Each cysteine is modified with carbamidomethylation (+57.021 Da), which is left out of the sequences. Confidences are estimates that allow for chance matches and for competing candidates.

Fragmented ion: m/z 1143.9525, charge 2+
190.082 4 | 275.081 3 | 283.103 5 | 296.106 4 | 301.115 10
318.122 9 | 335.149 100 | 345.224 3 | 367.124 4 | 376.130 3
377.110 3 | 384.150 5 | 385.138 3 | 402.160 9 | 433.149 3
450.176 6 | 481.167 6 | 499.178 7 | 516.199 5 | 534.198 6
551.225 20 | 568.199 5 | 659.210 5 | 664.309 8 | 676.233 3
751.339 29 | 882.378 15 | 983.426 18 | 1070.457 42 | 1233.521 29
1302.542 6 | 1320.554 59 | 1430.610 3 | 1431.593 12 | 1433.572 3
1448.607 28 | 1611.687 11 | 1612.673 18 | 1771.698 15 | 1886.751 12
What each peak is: 335.149 is y2 +CR, 450.176 is y3 +D, 551.225 is y4 +T, 664.309 is y5 +I, 751.339 is y6 +S, 882.378 is y7 +M, 983.426 is y8 +T, 1070.457 is y9 +S, 1233.521 is y10 +Y, 1320.554 is y11 +S, 1448.607 is y12 +Q, 1611.687 is y13 +Y, 1771.698 is y14 +C, 301.115 is b3 +N[Deamidated]GQ, 402.160 is b4 +T, 516.199 is b5 +N, 676.233 is b6 +C, 318.122 is y2-NH3, 433.149 is y3-NH3, 534.198 is y4-NH3, 1302.542 is y11-H2O, 1430.610 is y12-H2O, 1431.593 is y12-NH3, 283.103 is b3-H2O, 384.150 is b4-H2O, 385.138 is b4-NH3, 499.178 is b5-NH3, 659.210 is b6-NH3, 275.081 is NC internal, 376.130 is TNC internal, 377.110 is TDC internal
What it could be: {"N[Deamidated]GQTNCYQSYSTMSITDCR": "90%", "NGQ[Deamidated]TNCYQSYSTMSITDCR": "5%"}
Molecular formula: C90H139N27O37S3
Explained intensity: 89%
Protein match: Ribonuclease pancreatic (RNASE1, P61823)
Position in protein: 93-111
Precursor neutral mass: 2285.890 Da

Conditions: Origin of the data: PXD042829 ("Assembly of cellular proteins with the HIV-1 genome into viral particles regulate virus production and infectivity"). Sample origin: Homo sapiens. Sample conditions: strain: SupT1; material: virion RNA interactome capture eluate (oligo(dT) capture of purified viral particles). Cleavage enzyme: trypsin. Acquisition instrument: Q Exactive. Charge deconvolution was applied to those fragments whose charge was readable.